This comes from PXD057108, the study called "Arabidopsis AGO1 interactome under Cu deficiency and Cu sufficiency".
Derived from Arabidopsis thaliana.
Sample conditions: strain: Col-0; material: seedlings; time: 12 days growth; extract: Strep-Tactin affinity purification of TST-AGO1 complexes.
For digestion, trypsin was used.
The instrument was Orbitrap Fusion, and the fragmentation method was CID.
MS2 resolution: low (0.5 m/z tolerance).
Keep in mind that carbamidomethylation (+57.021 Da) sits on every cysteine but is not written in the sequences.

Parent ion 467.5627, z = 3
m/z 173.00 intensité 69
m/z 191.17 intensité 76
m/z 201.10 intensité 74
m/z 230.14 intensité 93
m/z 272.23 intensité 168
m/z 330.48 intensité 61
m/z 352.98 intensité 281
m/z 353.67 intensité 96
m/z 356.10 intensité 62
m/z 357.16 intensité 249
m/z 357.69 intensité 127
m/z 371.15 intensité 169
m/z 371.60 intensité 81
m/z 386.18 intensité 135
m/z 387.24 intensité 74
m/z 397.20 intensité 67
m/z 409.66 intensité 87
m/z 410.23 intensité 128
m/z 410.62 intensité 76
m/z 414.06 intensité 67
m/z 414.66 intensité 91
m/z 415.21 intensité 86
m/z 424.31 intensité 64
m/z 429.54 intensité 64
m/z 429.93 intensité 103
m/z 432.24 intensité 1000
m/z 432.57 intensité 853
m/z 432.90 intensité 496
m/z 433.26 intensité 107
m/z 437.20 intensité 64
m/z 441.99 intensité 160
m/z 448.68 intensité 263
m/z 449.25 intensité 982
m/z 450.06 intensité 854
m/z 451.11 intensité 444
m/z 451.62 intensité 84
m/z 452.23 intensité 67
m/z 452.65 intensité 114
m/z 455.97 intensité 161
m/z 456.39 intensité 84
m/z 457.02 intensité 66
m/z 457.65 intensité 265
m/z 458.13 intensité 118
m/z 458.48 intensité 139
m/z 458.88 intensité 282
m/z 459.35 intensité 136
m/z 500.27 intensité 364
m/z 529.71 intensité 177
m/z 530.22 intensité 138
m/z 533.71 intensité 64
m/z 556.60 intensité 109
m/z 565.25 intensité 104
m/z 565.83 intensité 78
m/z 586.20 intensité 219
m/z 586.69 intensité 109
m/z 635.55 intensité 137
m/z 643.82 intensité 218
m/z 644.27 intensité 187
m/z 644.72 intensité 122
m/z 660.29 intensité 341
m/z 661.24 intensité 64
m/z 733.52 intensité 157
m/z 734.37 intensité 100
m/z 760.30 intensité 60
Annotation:
y2 +PR: 272.23
y3 +N: 386.18
y4 +N: 500.27
y5 +C: 660.29
y8^2+ +REL: 529.71
y9^2+ +L: 586.20
y10^2+ +D: 643.82
b3 +GGD: 230.14
b7^2+: 371.15
b10^2+ +CNN: 565.25
b8^2+ or y7^2+: 451.62
y5 isotope: 661.24
Top hit: GGDLRELCNNPR
ID confidence: 0.99
Modified residues: only the fixed ones
Formula: C55H93N21O20S
Theoretical neutral mass: 1399.6626 Da
Share of listed intensity explained: 18%
Backbone bonds with an ion: 7 of 11
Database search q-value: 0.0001
Order not fixed by the main ion series: R5-L7, P11-R12